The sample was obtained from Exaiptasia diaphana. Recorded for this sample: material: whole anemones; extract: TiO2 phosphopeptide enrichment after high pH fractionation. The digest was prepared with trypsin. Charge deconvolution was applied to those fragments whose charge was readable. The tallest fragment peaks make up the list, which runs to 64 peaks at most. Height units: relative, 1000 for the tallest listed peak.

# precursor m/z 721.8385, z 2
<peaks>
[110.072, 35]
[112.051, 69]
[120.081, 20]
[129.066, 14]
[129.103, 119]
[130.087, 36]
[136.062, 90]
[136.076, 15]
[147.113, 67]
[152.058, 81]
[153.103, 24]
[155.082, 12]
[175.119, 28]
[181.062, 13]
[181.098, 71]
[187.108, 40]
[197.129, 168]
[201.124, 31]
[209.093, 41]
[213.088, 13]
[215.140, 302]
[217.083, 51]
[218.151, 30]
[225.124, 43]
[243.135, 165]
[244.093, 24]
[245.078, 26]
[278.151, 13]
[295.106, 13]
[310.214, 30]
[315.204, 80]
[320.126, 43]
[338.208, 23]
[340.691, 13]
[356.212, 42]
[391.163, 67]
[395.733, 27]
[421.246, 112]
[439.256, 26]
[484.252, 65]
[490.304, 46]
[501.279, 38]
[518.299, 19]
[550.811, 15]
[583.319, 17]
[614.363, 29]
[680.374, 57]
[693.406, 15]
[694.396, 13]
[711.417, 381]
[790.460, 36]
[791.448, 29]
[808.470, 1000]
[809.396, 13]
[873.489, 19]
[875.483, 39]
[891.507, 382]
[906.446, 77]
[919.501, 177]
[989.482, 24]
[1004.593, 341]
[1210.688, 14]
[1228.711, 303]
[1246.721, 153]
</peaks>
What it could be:
  EIIT(ph)PPLS(ph)REK (confidence 0.99)
Mods: phosphorylation on T4 and phosphorylation on S8 | Elemental formula: C57H101N15O24P2 | Calculated monoisotopic mass: 1441.6619 Da | Precursor error: +0.4 ppm | Bond coverage: 4 of 10 | Neutral mass: 1441.662 Da | Residues the ladder does not order: E1-I2, I3-T4, P6-E10
Marked peaks:
y7-H3PO4: 808.470
y6-H3PO4: 711.417
a2: 215.140
b2: 243.135
y1-H2O: 129.103
y7: 906.446
y1: 147.113
b2-H2O: 225.124
y4-H3PO4: 501.279
y1-NH3: 130.087
y5-H3PO4: 614.363
b4-H3PO4: 439.256
y8-H3PO4: 989.482
b3-H2O: 338.208
int IT(ph): 295.106
y6: 809.396